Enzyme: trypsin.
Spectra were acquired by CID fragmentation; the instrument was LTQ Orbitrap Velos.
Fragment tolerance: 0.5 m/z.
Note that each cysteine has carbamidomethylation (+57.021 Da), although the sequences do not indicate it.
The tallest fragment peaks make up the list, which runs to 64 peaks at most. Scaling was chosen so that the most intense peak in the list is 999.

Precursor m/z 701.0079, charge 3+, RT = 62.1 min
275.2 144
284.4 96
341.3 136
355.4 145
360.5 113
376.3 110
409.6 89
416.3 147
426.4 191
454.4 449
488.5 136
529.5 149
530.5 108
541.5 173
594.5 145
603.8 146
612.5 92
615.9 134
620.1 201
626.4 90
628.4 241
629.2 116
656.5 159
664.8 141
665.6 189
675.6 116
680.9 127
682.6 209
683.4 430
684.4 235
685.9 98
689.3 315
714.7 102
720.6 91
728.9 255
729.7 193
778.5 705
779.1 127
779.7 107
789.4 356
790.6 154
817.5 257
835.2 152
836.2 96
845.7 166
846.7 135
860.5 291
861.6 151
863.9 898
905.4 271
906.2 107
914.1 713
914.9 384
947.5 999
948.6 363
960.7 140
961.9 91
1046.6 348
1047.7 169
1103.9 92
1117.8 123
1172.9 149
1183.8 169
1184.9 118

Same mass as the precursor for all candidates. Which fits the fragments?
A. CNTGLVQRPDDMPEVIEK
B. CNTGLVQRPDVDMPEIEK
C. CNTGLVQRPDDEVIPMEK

Candidate A.

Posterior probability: 99%
Marked peaks: 488.5 (y4), 664.8 (y11^2), 728.9 (y12^2), 778.5 (y13^2), 835.2 (y14^2), 863.9 (y15^2), 914.1 (y16^2), 275.2 (b2)